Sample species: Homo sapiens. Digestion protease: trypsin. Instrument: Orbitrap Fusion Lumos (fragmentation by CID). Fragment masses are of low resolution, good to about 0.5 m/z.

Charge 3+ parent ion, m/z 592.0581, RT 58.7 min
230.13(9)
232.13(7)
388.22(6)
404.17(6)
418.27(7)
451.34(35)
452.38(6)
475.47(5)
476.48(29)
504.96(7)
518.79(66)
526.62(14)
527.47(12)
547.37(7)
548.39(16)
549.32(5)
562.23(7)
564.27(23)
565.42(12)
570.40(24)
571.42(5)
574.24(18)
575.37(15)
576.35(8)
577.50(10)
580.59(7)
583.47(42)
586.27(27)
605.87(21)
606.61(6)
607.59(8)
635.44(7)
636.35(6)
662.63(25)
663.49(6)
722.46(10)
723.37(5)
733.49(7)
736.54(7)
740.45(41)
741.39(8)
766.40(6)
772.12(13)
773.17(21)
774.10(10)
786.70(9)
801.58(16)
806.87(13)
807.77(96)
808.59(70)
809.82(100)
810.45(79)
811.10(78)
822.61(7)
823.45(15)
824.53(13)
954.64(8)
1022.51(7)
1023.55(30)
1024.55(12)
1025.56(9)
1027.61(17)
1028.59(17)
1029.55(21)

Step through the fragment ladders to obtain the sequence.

The 3+ precursor ion, m/z 592.0581, has neutral mass 1773.152 Da.

In the y series, reading runs from the C-terminus and begins at water plus a proton (19.018):
y1 451.34: +432.32 = K(+304.21)
y2 564.27: +112.93 = L/I
y3 635.44: +71.17 = A
y4 722.46: +87.02 = S
y5 823.45: +100.99 = T
Step from the final y ion to the whole peptide (MH+): 950.71 = unidentified residues

Reading, N- to C-terminus: {950.71}TSALK[+304.2071] (unresolved stretches are given as masses). Read L as L or I.

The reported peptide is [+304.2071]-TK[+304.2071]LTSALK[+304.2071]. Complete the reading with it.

- [+304.2071]-TK[+304.2071]L: calculated 950.641, observed 950.71
The whole peptide comes to 1773.155 Da, against 1773.152 measured.

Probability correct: 95%
Explained peaks:
y(1)+	451.34
y(1)+ M+1	452.38
b(3)++	476.48
b(4)++	526.62
y(2)-NH3+	547.37
y(2)+	564.27
b(5)++	570.40
parent-H2O+++	586.27
b(6)++	605.87
y(3)+	635.44
b(7)++	662.63
y(4)+	722.46
y(4)+ M+1	723.37
a(2)+	810.45
y(5)+	823.45